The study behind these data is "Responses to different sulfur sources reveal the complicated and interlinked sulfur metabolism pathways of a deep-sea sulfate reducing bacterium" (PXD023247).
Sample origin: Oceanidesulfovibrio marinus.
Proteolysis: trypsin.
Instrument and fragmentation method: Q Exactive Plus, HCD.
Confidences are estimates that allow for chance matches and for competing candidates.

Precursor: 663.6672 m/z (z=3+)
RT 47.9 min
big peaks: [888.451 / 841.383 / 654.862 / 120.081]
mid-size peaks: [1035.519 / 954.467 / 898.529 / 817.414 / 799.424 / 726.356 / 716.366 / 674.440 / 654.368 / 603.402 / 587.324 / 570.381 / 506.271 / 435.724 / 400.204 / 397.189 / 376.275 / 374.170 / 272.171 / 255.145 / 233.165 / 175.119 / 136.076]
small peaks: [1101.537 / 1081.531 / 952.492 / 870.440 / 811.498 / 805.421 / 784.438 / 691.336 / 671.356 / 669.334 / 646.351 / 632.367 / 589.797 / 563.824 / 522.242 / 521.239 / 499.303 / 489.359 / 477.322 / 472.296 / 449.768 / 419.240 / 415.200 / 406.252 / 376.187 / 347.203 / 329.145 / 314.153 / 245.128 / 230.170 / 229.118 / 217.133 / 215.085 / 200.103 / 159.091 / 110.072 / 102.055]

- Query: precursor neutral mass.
  1987.980 Da, which is the difference m/z − 1.00728 multiplied by 3.

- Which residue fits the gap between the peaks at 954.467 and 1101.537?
  That is a gap of 147.070, so it matches phenylalanine (F) (residue mass 147.068).

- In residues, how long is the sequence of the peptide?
  It contains 15 residues.

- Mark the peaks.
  {"immonium E": 102.055, "immonium F": 120.081, "immonium Y": 136.076, "y1+": 175.119, "int ID": 229.118, "cleaved tag": 230.170, "y4-NH3++": 245.128, "y2-NH3+": 255.145, "y2+": 272.171, "int FID": 376.187, "y3+": 419.240, "b2+": 472.296, "y4+": 506.271, "b3+": 587.324, "y5+": 669.334, "b4+": 716.366, "y6+": 726.356, "b5+": 817.414, "y7+": 841.383, "b6-H2O+": 870.440, "b6+": 888.451, "y8+": 954.467, "b7+": 1035.519, "y9+": 1101.537}

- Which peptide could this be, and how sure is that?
  (+229.16)-EIDETAFIDGYSFPR [99%]

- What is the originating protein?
  Carbohydrate ABC transporter permease (DQK91_16820, A0A6P1ZD06), residues 161 to 175.

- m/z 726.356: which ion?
  The ion at m/z 726.356 is y6+, corresponding to the last 6 residues (GYSFPR), charge 1+.

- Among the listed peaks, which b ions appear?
  b2, b3, b4, b5, b6 and b7.

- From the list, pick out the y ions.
  y1, y2, y3, y4, y5, y6, y7, y8 and y9.